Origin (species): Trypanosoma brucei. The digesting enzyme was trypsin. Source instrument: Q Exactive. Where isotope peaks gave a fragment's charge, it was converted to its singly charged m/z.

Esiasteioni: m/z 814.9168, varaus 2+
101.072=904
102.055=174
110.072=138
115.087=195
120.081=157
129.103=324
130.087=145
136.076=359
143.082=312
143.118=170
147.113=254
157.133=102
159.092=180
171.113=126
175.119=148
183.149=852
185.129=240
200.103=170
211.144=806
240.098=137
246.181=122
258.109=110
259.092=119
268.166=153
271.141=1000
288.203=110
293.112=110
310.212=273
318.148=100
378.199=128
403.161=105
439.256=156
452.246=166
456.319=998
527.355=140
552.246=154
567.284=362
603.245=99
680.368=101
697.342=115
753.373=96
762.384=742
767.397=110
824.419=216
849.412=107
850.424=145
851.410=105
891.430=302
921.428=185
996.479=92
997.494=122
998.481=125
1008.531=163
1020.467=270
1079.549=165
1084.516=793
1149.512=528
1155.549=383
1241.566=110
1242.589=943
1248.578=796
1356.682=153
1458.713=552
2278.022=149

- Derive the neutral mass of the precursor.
  M = (m/z − 1.00728) × 2 = 1627.819 Da.

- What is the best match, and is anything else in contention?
  1) GIPIVEEEPLC(pam)SSGK, probability 90%

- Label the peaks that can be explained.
  E immonium = 102.055, y1-18 = 129.103, y1-17 = 130.087, a2 = 143.118, y1 = 147.113, b2 = 171.113, b3 = 268.166, int PIV = 310.212, y4 = 378.199, int PIVE = 439.256, y5 = 552.246, int PIVEEE = 697.342, y7 = 762.384, y8 = 891.430, y9 = 1020.467, y10 = 1149.512, y11 = 1248.578, y13 = 1458.713

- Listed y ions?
  y1, y4, y5, y7, y8, y9, y10, y11 and y13.

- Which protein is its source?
  Katanin p60 ATPase-containing subunit A1 (KATNA1, Q38CB9), residues 329 to 343.

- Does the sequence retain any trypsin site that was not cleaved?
  Missed sites: 0.